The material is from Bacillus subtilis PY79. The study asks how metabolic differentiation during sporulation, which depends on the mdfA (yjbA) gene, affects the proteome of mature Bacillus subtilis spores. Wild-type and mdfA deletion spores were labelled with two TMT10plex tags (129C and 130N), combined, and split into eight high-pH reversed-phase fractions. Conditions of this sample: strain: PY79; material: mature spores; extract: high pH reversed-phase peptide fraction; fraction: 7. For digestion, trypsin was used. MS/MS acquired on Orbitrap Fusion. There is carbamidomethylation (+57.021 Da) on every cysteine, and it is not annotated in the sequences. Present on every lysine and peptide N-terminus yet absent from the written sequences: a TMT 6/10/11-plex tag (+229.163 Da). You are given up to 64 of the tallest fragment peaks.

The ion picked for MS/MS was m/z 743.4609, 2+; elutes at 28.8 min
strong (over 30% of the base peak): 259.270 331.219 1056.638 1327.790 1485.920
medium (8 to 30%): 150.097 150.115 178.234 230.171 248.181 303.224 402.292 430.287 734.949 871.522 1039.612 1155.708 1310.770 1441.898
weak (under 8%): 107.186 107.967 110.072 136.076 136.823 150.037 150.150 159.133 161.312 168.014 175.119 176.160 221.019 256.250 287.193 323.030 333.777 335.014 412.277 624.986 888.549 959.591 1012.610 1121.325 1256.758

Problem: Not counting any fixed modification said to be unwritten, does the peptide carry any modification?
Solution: Nope.

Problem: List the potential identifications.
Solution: TVPAPTTGKR, near certain, 99%

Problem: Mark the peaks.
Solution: 1485.920: precursor | 1056.638: y8 | 331.219: b1 | 430.287: b2 | 230.171: intact tag | 1039.612: y8-NH3 | 871.522: y6-NH3 | 402.292: a2 | 1155.708: y9 | 303.224: a1 | 734.949: precursor-NH3++ | 888.549: y6 | 959.591: y7 | 175.119: y1 | 412.277: b2-H2O